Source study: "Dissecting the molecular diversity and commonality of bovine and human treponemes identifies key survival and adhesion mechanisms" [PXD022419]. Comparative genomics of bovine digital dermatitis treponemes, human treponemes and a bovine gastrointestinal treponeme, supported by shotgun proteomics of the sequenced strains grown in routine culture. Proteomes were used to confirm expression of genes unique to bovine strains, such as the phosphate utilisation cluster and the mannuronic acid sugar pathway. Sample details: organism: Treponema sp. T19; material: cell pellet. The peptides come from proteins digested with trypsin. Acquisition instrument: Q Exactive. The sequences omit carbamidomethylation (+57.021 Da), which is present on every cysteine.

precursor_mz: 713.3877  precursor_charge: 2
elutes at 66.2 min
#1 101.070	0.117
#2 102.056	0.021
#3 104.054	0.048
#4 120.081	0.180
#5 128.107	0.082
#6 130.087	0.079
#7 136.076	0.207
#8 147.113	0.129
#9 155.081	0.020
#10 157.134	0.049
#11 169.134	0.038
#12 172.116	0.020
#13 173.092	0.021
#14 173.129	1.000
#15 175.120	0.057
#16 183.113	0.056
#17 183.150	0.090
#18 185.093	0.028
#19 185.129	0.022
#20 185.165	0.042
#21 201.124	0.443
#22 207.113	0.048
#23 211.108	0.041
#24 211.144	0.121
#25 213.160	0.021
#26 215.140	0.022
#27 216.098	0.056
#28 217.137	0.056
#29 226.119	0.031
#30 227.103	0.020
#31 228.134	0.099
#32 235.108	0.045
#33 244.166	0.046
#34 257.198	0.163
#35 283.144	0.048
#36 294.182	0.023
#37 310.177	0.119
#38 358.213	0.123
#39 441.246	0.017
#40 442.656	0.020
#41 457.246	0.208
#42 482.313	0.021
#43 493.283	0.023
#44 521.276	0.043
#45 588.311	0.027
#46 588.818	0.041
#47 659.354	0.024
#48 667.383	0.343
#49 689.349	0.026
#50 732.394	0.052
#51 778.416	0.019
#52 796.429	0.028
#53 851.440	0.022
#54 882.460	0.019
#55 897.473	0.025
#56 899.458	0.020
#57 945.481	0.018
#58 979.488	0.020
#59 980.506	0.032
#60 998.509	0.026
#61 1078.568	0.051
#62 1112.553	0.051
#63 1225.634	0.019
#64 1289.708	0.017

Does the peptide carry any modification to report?
None.

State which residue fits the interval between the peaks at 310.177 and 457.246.
For a gap of 147.069, the match is phenylalanine (F), with residue mass 147.068.

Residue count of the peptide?
Its length is 12 residues.

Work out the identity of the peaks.
a2: 173.129
b2: 201.124
y5: 667.383
y3: 457.246
Imm-Y: 136.076
Imm-F: 120.081
y1: 147.113
internal PLF: 358.213
internal PL: 211.144
y2: 310.177
internal LN: 228.134
internal PL-CO: 183.150
y1-NH3: 130.087
internal NT: 216.098
b2-H2O: 183.113
internal PLFY: 521.276
internal VL-CO: 185.165
y8-H2O: 980.506
y6: 796.429
y7: 897.473
internal VL: 213.160
Imm-E: 102.056
internal EP: 227.103
y6-H2O: 778.416

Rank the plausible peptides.
TVLNTTEPLFYK
Confidence: confident, 99%